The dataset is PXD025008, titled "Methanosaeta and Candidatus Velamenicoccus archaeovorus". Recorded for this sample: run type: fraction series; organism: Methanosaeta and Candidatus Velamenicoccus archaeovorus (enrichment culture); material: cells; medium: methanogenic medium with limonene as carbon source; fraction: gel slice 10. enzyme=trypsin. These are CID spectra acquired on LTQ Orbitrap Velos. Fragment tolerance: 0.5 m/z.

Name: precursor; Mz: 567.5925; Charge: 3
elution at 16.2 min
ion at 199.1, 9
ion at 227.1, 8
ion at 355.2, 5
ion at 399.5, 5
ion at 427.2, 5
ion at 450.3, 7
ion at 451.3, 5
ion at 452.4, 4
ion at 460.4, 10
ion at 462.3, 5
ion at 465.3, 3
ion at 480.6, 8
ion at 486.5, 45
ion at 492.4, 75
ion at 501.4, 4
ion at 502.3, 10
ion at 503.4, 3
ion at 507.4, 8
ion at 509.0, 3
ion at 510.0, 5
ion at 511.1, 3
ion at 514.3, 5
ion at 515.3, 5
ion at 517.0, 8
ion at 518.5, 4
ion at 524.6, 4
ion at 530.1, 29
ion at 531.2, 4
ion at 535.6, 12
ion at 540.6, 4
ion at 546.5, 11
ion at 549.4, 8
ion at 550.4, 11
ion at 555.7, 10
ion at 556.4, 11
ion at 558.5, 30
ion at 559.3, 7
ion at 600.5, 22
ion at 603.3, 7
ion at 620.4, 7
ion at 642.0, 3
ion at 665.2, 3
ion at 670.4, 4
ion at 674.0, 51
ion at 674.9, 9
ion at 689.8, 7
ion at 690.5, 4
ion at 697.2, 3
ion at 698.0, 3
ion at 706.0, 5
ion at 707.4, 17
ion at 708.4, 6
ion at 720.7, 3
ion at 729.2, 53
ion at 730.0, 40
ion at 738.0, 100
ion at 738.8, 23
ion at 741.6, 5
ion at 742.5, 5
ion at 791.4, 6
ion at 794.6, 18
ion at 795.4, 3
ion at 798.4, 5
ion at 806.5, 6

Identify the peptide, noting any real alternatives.
1. ILQM[+15.9949]ADNTGANDEHR - secure

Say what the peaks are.
798.4 = y7, 450.3 = y8++, 600.5 = y11++, 674.0 = y12++, 738.0 = y13++, 492.4 = y13+++, 794.6 = y14++, 530.1 = y14+++, 227.1 = b2, 355.2 = b3, 502.3 = b4, 199.1 = a2, 507.4 = y9++ or b10-H2O++, 503.4 = b4 isotope

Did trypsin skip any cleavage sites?
None present.

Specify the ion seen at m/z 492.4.
m/z 492.4 is labelled y13+++, which refers to the last 13 residues (QMADNTGANDEHR), charge 3+.